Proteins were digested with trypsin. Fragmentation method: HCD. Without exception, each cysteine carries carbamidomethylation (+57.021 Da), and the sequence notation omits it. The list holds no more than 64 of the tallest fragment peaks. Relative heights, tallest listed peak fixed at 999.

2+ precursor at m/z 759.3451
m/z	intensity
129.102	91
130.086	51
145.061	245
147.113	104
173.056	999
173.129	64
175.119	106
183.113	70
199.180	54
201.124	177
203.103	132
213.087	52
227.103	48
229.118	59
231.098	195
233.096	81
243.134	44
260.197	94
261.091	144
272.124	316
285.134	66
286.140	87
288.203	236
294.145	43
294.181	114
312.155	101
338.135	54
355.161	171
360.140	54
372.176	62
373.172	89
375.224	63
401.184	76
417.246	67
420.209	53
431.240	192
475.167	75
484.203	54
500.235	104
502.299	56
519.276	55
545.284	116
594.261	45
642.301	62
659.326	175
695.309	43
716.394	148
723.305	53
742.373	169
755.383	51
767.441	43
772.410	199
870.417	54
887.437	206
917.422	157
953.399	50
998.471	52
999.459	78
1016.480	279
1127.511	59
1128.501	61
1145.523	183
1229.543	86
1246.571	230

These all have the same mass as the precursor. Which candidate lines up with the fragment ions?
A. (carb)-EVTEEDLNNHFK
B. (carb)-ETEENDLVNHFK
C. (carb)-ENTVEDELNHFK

A, namely (carb)-EVTEEDLNNHFK. Matched ions (b and y): 13 for A, 5 for B and 5 for C.

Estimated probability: 99%
Peak labels: 129.102 (y1-H2O) | 130.086 (y1-NH3) | 145.061 (a1) | 147.113 (y1) | 173.056 (b1) | 173.129 (int. VT-CO) | 183.113 (int. VT-H2O) | 201.124 (int. VT) | 203.103 (int. TE-CO) | 213.087 (int. TE-H2O) | 229.118 (int. DL) | 231.098 (int. TE) | 272.124 (b2) | 285.134 (int. HF) | 294.181 (y2) | 355.161 (b3-H2O) | 360.140 (int. TEE) | 373.172 (b3) | 431.240 (y3) | 475.167 (int. TEED) | 484.203 (b4-H2O) | 500.235 (y8-NH3²⁺) | 545.284 (y4) | 642.301 (y5-NH3) | 659.326 (y5) | 755.383 (y6-NH3) | 772.410 (y6) | 870.417 (y7-NH3) | 887.437 (y7) | 998.471 (y8-H2O) | 999.459 (y8-NH3) | 1016.480 (y8) | 1127.511 (y9-H2O) | 1128.501 (y9-NH3) | 1145.523 (y9) | 1229.543 (y10-NH3) | 1246.571 (y10)